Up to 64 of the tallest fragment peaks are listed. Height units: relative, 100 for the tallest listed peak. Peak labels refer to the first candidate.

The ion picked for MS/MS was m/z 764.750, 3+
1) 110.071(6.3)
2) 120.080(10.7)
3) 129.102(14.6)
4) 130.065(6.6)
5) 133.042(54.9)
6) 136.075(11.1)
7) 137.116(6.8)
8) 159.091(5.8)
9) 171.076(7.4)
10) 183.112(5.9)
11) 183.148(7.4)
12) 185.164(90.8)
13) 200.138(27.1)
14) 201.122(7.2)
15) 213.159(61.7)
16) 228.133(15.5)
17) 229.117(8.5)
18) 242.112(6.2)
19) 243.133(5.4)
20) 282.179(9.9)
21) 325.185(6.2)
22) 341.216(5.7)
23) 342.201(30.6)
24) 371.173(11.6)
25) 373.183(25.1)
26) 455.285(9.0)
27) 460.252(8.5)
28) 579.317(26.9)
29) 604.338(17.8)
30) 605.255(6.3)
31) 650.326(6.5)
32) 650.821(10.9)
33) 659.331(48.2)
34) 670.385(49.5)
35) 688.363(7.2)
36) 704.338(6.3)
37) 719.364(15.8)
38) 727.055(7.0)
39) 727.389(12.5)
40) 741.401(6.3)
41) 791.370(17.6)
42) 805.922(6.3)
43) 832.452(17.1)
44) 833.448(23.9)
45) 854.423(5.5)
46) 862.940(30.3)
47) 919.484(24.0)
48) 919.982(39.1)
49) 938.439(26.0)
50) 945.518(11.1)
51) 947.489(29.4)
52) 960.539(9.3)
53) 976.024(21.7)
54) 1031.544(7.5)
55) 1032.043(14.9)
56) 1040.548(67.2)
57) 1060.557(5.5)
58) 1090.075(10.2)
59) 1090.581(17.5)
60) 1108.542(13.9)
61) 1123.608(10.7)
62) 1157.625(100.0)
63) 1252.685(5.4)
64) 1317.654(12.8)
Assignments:
| m/z | ion |
|---|---|
| 604.34 | y5 |
| 719.36 | y6 |
| 832.45 | y7 |
| 960.54 | y8 |
| 1123.61 | y9 |
| 741.40 | y12++ |
| 805.92 | y13++ |
| 862.94 | y14++ |
| 919.48 | y15++ |
| 976.02 | y16++ |
| 1040.55 | y17++ |
| 1090.08 | y18++ |
| 727.06 | y18+++ |
| 213.16 | b2 |
| 342.20 | b3 |
| 455.29 | b4 |
| 854.42 | y14-NH3++ |
| 1031.54 | y17-H2O++ |
| 1032.04 | y17-NH3++ |
| 185.16 | a2 |
| 341.22 | int(LLN) |
| 136.08 | Y immonium |
| 727.39 | y18+++ iso1 |
| 919.98 | y15++ iso1 |
| 1090.58 | y18++ iso1 |
Interpretation: IVELLNETEKYKLDSLQTR - almost certain, 99%
PTMs: none | Molecular formula: C101H170N26O34 | Calculated mass: 2291.2373 Da | Share of listed intensity explained: 45% | Protein: A-kinase anchor protein 9 (AKAP9, Q99996) | Location: 3359-3377 | Organism: Homo sapiens | Observed mass: 2291.228 Da | Order taken from the database: T8-K10, S15-R19
Probable second peptide in the scan: VLC(cam)PINYPLSPTR (2+), giving y4 460.25, y6 670.39, y7 833.45, y8 947.49, y10 1157.63, y11 1317.65

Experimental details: Source organism: Homo sapiens. The sample: extract: whole proteome; method: triplex SILAC (light/medium/heavy), basic reversed-phase fractionation, Q Exactive; silac mix: light lenalidomide 1 uM, medium lenalidomide 10 uM, heavy DMSO; fraction: 20. Proteins were subjected to digestion with trypsin. Acquired with HCD fragmentation.